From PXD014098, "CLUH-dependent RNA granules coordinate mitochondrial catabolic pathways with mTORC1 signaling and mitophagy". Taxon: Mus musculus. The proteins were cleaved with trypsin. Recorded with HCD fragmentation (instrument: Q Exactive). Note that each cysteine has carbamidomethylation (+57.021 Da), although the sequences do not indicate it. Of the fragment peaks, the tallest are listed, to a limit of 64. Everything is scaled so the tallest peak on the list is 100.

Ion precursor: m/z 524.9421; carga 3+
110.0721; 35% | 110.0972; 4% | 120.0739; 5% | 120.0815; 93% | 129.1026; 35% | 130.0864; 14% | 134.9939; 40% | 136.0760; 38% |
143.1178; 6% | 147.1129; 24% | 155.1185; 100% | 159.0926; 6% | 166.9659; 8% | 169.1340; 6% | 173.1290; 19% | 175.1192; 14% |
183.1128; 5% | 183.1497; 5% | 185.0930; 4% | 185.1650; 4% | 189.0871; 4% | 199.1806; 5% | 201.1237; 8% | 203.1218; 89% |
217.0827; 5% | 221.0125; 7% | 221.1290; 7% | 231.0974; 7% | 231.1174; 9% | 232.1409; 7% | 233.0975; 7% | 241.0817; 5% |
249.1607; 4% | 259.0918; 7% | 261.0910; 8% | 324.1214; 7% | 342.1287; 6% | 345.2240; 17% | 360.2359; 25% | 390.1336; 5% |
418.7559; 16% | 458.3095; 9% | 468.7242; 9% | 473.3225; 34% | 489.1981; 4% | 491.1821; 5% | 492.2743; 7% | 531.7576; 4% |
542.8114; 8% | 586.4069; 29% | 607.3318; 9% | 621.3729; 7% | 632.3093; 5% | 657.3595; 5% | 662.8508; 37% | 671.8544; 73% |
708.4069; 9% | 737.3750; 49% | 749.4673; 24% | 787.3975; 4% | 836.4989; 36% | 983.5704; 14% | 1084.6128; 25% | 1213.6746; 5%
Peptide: VMEETFSYLLGRK
Probability: 99%
Precursor mass error: +1.7 ppm
Backbone bonds with an ion: 11 of 12
Species: Mus musculus
Measured neutral mass: 1571.804 Da
Fragment assignments:
110.0721; 35% ? | 110.0972; 4% ? | 120.0739; 5% ? | 120.0815; 93% F immonium | 129.1026; 35% y1-H2O | 130.0864; 14% y1-NH3 | 134.9939; 40% ? | 136.0760; 38% Y immonium |
143.1178; 6% ? | 147.1129; 24% y1 | 155.1185; 100% ? | 159.0926; 6% ? | 166.9659; 8% ? | 169.1340; 6% ? | 173.1290; 19% ? | 175.1192; 14% ? |
183.1128; 5% ? | 183.1497; 5% ? | 185.0930; 4% ? | 185.1650; 4% ? | 189.0871; 4% ? | 199.1806; 5% ? | 201.1237; 8% ? | 203.1218; 89% a2 |
217.0827; 5% ? | 221.0125; 7% ? | 221.1290; 7% ? | 231.0974; 7% int(ET) | 231.1174; 9% b2 | 232.1409; 7% ? | 233.0975; 7% int(ME-CO) | 241.0817; 5% int(EE-H2O) |
249.1607; 4% ? | 259.0918; 7% int(EE) | 261.0910; 8% int(ME) | 324.1214; 7% ? | 342.1287; 6% ? | 345.2240; 17% ? | 360.2359; 25% y3 | 390.1336; 5% int(MEE) |
418.7559; 16% y7++ | 458.3095; 9% ? | 468.7242; 9% ? | 473.3225; 34% y4 | 489.1981; 4% b4 | 491.1821; 5% int(MEET) | 492.2743; 7% ? | 531.7576; 4% ? |
542.8114; 8% y9++ | 586.4069; 29% y5 | 607.3318; 9% y10++ | 621.3729; 7% ? | 632.3093; 5% ? | 657.3595; 5% ? | 662.8508; 37% y11-H2O++ | 671.8544; 73% y11++ |
708.4069; 9% ? | 737.3750; 49% y12++ | 749.4673; 24% y6 | 787.3975; 4% ? | 836.4989; 36% y7 | 983.5704; 14% y8 | 1084.6128; 25% y9 | 1213.6746; 5% y10